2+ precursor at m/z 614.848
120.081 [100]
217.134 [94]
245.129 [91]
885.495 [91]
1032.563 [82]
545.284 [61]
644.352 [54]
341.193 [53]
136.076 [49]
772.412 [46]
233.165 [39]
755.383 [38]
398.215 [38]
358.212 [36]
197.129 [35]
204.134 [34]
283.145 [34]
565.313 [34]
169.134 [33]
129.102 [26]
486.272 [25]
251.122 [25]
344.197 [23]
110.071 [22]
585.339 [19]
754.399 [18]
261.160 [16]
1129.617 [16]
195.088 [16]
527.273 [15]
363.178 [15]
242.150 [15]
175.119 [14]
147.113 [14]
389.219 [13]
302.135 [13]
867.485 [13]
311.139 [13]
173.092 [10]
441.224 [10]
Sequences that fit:
1) VPFLQVFGHGK (99%)
Molecular formula: C60H89N15O13
Monoisotopic mass: 1227.6764 Da
Explained intensity: 84%
Measured neutral mass: 1227.681 Da
Order not fixed by the main ion series: none
Explained peaks: 110.071 (immonium H) | 120.081 (immonium F) | 129.102 (y1-H2O) | 147.113 (y1) | 169.134 (a2) | 195.088 (int. GH) | 197.129 (b2) | 204.134 (y2) | 217.134 (int. PF-CO) | 233.165 (int. FL-CO) | 242.150 (int. LQ) | 245.129 (int. PF) | 261.160 (int. FL) | 341.193 (y3) | 344.197 (b3) | 358.212 (int. PFL) | 389.219 (int. FLQ) | 398.215 (y4) | 441.224 (int. VFGH) | 486.272 (int. PFLQ) | 545.284 (y5) | 565.313 (y10++) | 585.339 (b5) | 644.352 (y6) | 755.383 (y7-NH3) | 772.412 (y7) | 885.495 (y8) | 1032.563 (y9) | 1129.617 (y10)

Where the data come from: The material is from Homo sapiens. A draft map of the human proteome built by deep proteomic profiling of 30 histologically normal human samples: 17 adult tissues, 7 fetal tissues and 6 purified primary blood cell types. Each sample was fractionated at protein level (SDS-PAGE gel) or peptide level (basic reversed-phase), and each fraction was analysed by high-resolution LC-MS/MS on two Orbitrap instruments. Sample details: clinical group: histologically normal; time: adult; material: frontal cortex; extract: basic reversed-phase peptide fractionation; method: basic reversed-phase fractionation, LTQ Orbitrap Elite; fraction: 09. How were the ions fragmented? By HCD.